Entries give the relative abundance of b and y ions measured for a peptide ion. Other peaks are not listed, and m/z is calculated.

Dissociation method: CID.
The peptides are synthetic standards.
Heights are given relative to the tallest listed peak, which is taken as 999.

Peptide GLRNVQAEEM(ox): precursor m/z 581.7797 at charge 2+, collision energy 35
[
166.053; 50 (y1)
295.096; 300 (y2)
327.214; 80 (b3)
424.138; 150 (y3)
434.735; 30 (b8²⁺)
441.257; 40 (b4)
495.176; 659 (y4)
496.727; 140 (y8²⁺)
499.257; 230 (b9²⁺)
540.325; 360 (b5)
553.269; 20 (y9²⁺)
623.234; 250 (y5)
668.384; 999 (b6)
722.303; 40 (y6)
739.421; 739 (b7)
836.345; 90 (y7)
868.464; 999 (b8)
992.447; 30 (y8)
997.506; 669 (b9)
]

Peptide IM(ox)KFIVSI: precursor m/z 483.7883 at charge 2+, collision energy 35
[
219.134; 709 (y2)
261.127; 180 (b2)
318.202; 140 (y3)
325.191; 40 (b5²⁺)
353.729; 90 (y6²⁺)
374.725; 120 (b6²⁺)
389.222; 60 (b3)
418.241; 370 (b7²⁺)
427.246; 849 (y7²⁺)
431.286; 40 (y4)
536.290; 50 (b4)
578.355; 50 (y5)
649.374; 260 (b5)
706.450; 559 (y6)
748.443; 999 (b6)
835.475; 220 (b7)
853.485; 330 (y7)
]

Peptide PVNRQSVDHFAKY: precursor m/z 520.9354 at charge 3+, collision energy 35
[
182.081; 120 (y1)
197.128; 30 (b2)
234.140; 10 (b4²⁺)
298.169; 50 (b5²⁺)
310.176; 100 (y2)
311.171; 30 (b3)
333.174; 260 (y5²⁺)
341.685; 60 (b6²⁺)
381.213; 90 (y3)
390.687; 80 (y6²⁺)
440.222; 40 (y7²⁺)
448.733; 190 (b8²⁺)
467.272; 70 (b4)
483.738; 60 (y8²⁺)
528.282; 110 (y4)
590.797; 619 (b10²⁺)
595.331; 20 (b5)
625.817; 639 (y10²⁺)
665.341; 180 (y5)
682.363; 390 (b6)
690.363; 999 (b12²⁺)
732.373; 230 (y12²⁺)
780.367; 130 (y6)
781.432; 150 (b7)
879.436; 30 (y7)
896.458; 230 (b8)
1033.517; 30 (b9)
]

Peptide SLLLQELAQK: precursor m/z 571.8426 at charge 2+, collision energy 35
[
201.123; 180 (b2)
275.171; 50 (y2)
294.671; 30 (y5²⁺)
314.207; 490 (b3)
346.208; 200 (y3)
358.701; 50 (y6²⁺)
415.243; 120 (y7²⁺)
427.292; 380 (b4)
459.293; 290 (y4)
471.785; 999 (y8²⁺)
528.327; 260 (y9²⁺)
555.350; 480 (b5)
588.335; 480 (y5)
684.393; 140 (b6)
716.394; 989 (y6)
797.477; 120 (b7)
829.478; 390 (y7)
868.514; 100 (b8)
942.562; 210 (y8)
996.572; 300 (b9)
]

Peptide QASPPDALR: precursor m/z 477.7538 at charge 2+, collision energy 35
[
175.119; 62 (y1)
200.103; 62 (b2)
287.135; 31 (b3)
288.203; 94 (y2)
334.690; 999 (y6²⁺)
359.240; 94 (y3)
378.206; 156 (y7²⁺)
571.320; 187 (y5)
668.373; 187 (y6)
755.405; 125 (y7)
]

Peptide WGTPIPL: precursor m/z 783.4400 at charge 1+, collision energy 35
[
229.155; 100 (y2)
345.156; 50 (b3)
439.292; 230 (y4)
540.339; 70 (y5)
555.293; 999 (b5)
652.345; 60 (b6)
]

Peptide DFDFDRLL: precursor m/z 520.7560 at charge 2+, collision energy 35
[
245.186; 90 (y2)
263.103; 310 (b2)
378.130; 350 (b3)
389.708; 70 (y6²⁺)
398.667; 60 (b6²⁺)
401.287; 200 (y3)
455.209; 380 (b7²⁺)
463.243; 80 (y7²⁺)
516.314; 20 (y4)
525.198; 20 (b4)
640.225; 40 (b5)
663.382; 470 (y5)
778.409; 999 (y6)
796.326; 160 (b6)
909.410; 400 (b7)
]

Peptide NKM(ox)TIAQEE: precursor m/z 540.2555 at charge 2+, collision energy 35
[
243.145; 30 (b2)
277.103; 323 (y2)
390.181; 20 (b3)
402.208; 40 (b7²⁺)
405.162; 182 (y3)
466.729; 464 (b8²⁺)
476.199; 878 (y4)
483.234; 131 (y8²⁺)
491.228; 212 (b4)
589.283; 101 (y5)
604.312; 999 (b5)
675.349; 383 (b6)
690.330; 40 (y6)
803.408; 464 (b7)
837.366; 121 (y7)
932.451; 151 (b8)
]

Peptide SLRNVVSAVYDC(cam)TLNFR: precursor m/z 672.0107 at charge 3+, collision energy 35
[
285.672; 20 (b5²⁺)
322.187; 440 (y2)
335.206; 20 (b6²⁺)
357.224; 50 (b3)
378.722; 20 (b7²⁺)
405.700; 190 (y6²⁺)
414.240; 400 (b8²⁺)
436.230; 879 (y3)
463.775; 729 (b9²⁺)
471.267; 50 (b4)
544.745; 999 (y8²⁺)
549.314; 310 (y4)
570.336; 130 (b5)
594.279; 170 (y9²⁺)
602.820; 460 (b11²⁺)
629.798; 90 (y10²⁺)
650.362; 330 (y5)
682.835; 30 (b12²⁺)
722.848; 40 (y12²⁺)
733.359; 210 (b13²⁺)
756.436; 60 (b7)
772.382; 70 (y13²⁺)
789.901; 619 (b14²⁺)
810.393; 320 (y6)
827.473; 400 (b8)
829.404; 90 (y14²⁺)
846.922; 729 (b15²⁺)
907.454; 90 (y15²⁺)
920.457; 310 (b16²⁺)
925.420; 579 (y7)
926.542; 789 (b9)
1088.483; 599 (y8)
1089.605; 460 (b10)
1187.551; 60 (y9)
1204.632; 50 (b11)
1345.620; 10 (y11)
]